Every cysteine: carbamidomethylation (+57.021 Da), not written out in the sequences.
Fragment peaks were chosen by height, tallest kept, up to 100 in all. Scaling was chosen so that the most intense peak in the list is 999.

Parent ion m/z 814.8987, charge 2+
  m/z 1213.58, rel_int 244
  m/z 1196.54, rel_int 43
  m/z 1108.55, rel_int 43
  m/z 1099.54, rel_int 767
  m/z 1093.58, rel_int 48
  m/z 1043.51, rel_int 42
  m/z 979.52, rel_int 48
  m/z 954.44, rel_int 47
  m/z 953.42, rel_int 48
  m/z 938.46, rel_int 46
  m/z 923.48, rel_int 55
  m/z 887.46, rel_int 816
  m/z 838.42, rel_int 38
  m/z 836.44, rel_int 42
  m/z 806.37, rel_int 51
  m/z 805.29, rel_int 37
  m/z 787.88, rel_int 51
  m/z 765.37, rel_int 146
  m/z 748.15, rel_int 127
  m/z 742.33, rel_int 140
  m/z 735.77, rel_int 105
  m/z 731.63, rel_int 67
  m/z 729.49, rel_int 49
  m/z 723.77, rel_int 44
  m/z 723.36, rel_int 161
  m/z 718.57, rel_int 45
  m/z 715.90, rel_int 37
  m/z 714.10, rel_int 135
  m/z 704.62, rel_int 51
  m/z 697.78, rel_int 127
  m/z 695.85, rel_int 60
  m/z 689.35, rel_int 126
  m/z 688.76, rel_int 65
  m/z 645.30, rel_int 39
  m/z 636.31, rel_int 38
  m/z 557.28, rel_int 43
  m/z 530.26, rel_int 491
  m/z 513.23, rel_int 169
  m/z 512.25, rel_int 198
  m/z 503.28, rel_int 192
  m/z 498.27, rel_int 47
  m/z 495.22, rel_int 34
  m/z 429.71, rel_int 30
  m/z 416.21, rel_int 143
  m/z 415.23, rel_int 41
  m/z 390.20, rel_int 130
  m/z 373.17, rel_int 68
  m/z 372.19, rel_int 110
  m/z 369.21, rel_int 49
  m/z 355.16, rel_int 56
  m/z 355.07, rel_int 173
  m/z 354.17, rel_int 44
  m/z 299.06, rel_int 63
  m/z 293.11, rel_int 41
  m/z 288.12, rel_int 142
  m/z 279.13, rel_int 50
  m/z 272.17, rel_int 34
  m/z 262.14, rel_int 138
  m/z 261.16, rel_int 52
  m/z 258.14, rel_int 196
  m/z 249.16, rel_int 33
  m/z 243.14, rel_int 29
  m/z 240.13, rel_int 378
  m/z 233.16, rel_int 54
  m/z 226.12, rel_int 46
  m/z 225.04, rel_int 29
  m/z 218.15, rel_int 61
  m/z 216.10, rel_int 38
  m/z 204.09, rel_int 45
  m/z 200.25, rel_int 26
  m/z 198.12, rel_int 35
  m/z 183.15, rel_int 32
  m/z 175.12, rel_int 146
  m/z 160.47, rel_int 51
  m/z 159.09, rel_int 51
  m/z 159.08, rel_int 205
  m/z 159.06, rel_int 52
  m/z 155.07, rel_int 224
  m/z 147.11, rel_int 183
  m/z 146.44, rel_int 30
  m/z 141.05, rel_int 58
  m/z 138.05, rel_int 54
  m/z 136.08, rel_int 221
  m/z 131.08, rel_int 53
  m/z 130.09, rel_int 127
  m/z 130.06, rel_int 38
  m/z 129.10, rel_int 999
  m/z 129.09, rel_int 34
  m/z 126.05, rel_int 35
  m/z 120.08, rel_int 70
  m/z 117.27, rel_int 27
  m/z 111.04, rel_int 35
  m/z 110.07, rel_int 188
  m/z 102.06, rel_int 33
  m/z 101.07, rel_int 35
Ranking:
  SAEKNPDPTWLQDK: 99%
Modifications: none | Monoisotopic mass: 1627.7842 Da | Error: -0.8 ppm | Explained intensity: 60% | Protein match: Dynein axonemal heavy chain 12 (DNAH12, Q6ZR08) | Location: 2379-2392 | Organism: Homo sapiens | Neutral mass: 1627.783 Da | Residues the ladder does not order: S1-A2, P6-D7, P8-T9
Interpreted peaks:
imm Q	101.07
imm E	102.06
y(1)-H2O	129.10
y(1)-NH3	130.09
a(2)	131.08
y(1)	147.11
b(2)	159.08
imm W	159.09
EK-H2O internal	240.13
EK internal	258.14
y(2)	262.14
b(3)	288.12
y(3)-H2O	372.19
y(3)-NH3	373.17
y(3)	390.20
b(4)	416.21
PTWL internal	498.27
y(4)	503.28
b(5)-H2O	512.25
b(5)-NH3	513.23
b(5)	530.26
y(5)	689.35
b(7)	742.33
precursor-NH3²⁺	806.37
y(7)	887.46
y(9)	1099.54
y(10)-NH3	1196.54
y(10)	1213.58

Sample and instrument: This one is from Homo sapiens. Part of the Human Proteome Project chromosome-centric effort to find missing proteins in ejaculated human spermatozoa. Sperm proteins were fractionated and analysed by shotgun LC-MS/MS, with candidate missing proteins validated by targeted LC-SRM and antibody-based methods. Peptides were generated by digestion with trypsin. These are HCD spectra.